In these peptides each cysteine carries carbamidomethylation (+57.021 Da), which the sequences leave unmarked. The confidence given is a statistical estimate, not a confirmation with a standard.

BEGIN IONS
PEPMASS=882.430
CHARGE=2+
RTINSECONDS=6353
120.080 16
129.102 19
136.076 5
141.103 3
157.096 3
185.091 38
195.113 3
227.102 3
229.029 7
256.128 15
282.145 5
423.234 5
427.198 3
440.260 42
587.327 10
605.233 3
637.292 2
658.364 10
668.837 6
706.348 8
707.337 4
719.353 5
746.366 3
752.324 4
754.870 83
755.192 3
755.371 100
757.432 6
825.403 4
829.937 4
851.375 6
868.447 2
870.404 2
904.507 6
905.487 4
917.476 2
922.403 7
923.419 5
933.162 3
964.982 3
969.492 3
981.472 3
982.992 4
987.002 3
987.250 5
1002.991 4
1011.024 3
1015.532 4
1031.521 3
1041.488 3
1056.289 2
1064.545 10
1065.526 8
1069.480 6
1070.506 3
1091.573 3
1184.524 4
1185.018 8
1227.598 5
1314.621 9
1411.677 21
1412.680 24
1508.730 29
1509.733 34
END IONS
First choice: [+42.0106]-AAAPPSYCFVAFPPRA 0.99
Calculated monoisotopic mass: 1762.8501 Da | Intensity explained: 72% | Bonds covered: 10 of 15 | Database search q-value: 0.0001 | Source protein: Secernin-1 (SCRN1, Q12765) | Residues: 2-17 | Precursor neutral mass: 1762.845 Da
Fragment assignments: 440.260: y4, 587.327: y5, 658.364: y6, 757.432: y7, 904.507: y8, 1227.598: y10, 1314.621: y11, 1411.677: y12, 706.348: y12++, 1508.730: y13, 754.870: y13++, 185.091: b2, 256.128: b3, 423.234: y4-NH3, 157.096: a2, 195.113: int(PP), 282.145: int(PPS), 605.233: int(PPSYC), 120.080: F immonium, 136.076: Y immonium, 755.371: y13++ isotope, 1412.680: y12 isotope, 1509.733: y13 isotope

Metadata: The material is from Homo sapiens. The sample: material: frontal cortex; clinical group: Alzheimer's disease. The digest was prepared with Lys-N. The mass spectrometer used was Orbitrap Eclipse, with HCD as the fragmentation method.